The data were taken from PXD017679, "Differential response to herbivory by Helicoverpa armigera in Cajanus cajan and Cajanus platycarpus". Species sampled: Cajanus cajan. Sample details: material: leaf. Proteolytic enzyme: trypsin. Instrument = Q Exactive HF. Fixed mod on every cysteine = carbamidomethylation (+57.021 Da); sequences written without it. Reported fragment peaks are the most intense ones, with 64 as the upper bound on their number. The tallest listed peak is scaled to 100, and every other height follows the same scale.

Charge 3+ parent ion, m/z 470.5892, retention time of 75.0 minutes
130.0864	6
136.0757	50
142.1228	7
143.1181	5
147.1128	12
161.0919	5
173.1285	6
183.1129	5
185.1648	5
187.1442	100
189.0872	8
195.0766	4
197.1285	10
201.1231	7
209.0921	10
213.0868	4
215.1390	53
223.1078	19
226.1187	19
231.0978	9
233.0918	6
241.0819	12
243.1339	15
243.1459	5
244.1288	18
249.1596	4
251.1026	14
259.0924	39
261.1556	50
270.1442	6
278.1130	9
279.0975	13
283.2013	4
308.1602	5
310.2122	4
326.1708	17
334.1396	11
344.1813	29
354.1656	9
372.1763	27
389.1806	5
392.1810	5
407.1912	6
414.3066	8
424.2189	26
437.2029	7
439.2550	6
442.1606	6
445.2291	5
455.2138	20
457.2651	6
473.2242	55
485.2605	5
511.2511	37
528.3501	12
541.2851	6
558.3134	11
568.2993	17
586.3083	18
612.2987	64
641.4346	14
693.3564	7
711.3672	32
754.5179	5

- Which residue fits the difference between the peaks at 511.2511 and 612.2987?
  The two peaks differ by 101.0476; this matches threonine (T), residue mass 101.0477.

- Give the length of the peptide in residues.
  The peptide has 12 residues.

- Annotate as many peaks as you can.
  147.1128 = y1 +K, 261.1556 = y2 +N, 424.2189 = y3 +Y, 511.2511 = y4 +S, 612.2987 = y5 +T, 711.3672 = y6 +V, 215.1390 = b2 +TL, 344.1813 = b3 +E, 473.2242 = b4 +E, 586.3083 = b5 +I, 130.0864 = y1-NH3, 243.1459 = y2-H2O, 244.1288 = y2-NH3, 407.1912 = y3-NH3, 693.3564 = y6-H2O, 197.1285 = b2-H2O, 326.1708 = b3-H2O, 455.2138 = b4-H2O, 568.2993 = b5-H2O, 187.1442 = a2, 445.2291 = a4, 558.3134 = a5, 161.0919 = internal-TS-CO, 173.1285 = internal-VT-CO, 183.1129 = internal-VT-H2O, 189.0872 = internal-TS, 201.1231 = internal-VT, 223.1078 = internal-SY-CO, 231.0978 = internal-EE-CO, 233.0918 = internal-SY-H2O, 241.0819 = internal-EE-H2O, 243.1339 = internal-LE, 251.1026 = internal-SY, 259.0924 = internal-EE, 278.1130 = internal-YN, 354.1656 = internal-LEE-H2O, 372.1763 = internal-LEE, 485.2605 = internal-LEEI, 136.0757 = imm(Y)

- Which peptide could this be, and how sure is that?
  1. TLEEIIVTSYNK (prob. 0.99)

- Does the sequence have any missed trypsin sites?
  No, none.

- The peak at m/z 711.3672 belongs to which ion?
  m/z 711.3672 is assigned as y6, that is, the last 6 residues (VTSYNK), charge 1+.